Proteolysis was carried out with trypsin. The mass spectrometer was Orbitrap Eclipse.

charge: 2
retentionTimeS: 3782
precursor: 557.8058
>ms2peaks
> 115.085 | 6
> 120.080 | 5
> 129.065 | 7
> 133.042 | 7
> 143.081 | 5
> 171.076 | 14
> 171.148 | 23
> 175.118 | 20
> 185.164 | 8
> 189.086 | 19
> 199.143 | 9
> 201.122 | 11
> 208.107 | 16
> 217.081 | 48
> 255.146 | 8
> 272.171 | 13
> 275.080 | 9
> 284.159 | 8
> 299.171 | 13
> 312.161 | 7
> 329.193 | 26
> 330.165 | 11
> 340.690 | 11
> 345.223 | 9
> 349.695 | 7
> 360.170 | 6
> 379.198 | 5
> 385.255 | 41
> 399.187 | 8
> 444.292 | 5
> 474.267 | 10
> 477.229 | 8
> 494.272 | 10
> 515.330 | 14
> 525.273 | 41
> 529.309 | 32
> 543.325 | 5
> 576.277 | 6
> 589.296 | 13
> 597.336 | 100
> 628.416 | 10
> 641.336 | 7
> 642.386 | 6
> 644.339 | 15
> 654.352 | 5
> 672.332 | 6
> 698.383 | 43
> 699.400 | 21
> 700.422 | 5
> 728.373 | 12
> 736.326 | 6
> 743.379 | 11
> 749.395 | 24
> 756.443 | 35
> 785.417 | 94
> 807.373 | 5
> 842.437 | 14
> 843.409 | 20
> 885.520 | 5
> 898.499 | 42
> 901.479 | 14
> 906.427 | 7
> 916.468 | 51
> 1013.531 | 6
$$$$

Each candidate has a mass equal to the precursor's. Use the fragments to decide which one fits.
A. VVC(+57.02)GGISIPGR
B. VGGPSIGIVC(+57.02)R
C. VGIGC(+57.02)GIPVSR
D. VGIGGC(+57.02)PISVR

Pick A, VVC(+57.02)GGISIPGR. Matched b and y ions by option: 7 for A, 2 for B, 1 for C and 1 for D.

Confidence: confident
Peak identities: 133.042 -> Imm-C(cam), 171.148 -> a2, 175.118 -> y1, 199.143 -> b2, 312.161 -> y3-NH3, 329.193 -> y3, 529.309 -> y5, 642.386 -> y6, 756.443 -> y8, 916.468 -> y9
Probably co-isolated: TDLSTPDLPR (2+, m/z 557.79): 217.081 -> b2, 272.171 -> y2, 330.165 -> b3, 385.255 -> y3, 597.336 -> y5, 698.383 -> y6, 785.417 -> y7, 843.409 -> b8, 898.499 -> y8, 1013.531 -> y9